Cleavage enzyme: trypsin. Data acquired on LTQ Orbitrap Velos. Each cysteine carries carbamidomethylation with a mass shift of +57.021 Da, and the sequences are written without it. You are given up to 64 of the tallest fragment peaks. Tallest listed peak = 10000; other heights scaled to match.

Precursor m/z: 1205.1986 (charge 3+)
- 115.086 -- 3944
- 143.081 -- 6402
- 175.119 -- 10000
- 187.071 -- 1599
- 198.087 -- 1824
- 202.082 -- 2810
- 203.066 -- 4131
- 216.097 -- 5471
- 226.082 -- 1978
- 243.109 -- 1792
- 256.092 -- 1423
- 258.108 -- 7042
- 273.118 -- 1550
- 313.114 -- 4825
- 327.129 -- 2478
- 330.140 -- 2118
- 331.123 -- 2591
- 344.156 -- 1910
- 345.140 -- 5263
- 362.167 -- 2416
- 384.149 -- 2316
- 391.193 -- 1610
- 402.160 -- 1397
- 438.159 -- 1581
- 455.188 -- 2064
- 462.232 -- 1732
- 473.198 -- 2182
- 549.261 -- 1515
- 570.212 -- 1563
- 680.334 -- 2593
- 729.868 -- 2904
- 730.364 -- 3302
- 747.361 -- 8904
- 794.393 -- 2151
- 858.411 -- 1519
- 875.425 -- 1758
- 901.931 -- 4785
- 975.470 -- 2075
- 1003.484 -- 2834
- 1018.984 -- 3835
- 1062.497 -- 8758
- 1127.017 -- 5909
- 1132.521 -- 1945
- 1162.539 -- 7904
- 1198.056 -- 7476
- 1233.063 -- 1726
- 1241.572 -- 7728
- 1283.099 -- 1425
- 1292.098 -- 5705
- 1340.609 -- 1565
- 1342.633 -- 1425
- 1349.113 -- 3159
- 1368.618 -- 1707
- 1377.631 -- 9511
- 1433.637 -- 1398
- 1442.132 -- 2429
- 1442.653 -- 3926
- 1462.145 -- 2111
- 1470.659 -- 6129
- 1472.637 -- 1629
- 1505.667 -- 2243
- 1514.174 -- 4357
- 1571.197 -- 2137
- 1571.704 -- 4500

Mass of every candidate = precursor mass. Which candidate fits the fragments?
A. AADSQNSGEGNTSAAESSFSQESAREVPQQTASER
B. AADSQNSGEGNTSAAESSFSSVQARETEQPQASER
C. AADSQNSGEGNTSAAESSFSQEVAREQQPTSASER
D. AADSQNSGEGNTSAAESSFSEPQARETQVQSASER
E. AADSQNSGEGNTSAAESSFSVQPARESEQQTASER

The answer is C.

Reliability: 99%
Assignments: 175.119 y1, 1377.631 y26++, 747.361 y7, 1062.497 y19++, 1162.539 y21++, 1241.572 y23++, 1198.056 y22++, 258.108 b3, 143.081 b2, 1470.659 y28++, 1127.017 y20++, 1292.098 y24++, 216.097 int(SQ), 345.140 b4, 313.114 int(DSQ-H2O), 901.931 y16++, 1571.704 y30++ M+1, 1514.174 y29++, 203.066 int(DS), 115.086 a2, 1018.984 y18++, 730.364 y13++ M+1, 1349.113 y25++, 729.868 y13++, 1003.484 y9, 202.082 int(NS), 680.334 y12++, 331.123 int(DSQ), 327.129 b4-H2O, 1505.667 y29-NH3++, 473.198 b5, 794.393 y14++, 1571.197 y30++, 330.140 int(SQN), 1462.145 y28-NH3++, 975.470 y17++, 455.188 b5-H2O, 1132.521 y10, 198.087 int(SQ-H2O), 243.109 int(QN), 875.425 y8, 462.232 y4, 1233.063 y23-NH3++, 1368.618 y26-H2O++, 391.193 y3, 187.071 int(AD), 1340.609 y25-NH3++, 570.212 b6-NH3, 273.118 int(GNT), 858.411 y15++, 549.261 y5, 1283.099 y24-H2O++, 1342.633 y12-NH3, 1433.637 y27-NH3++, 402.160 int(ADSQ)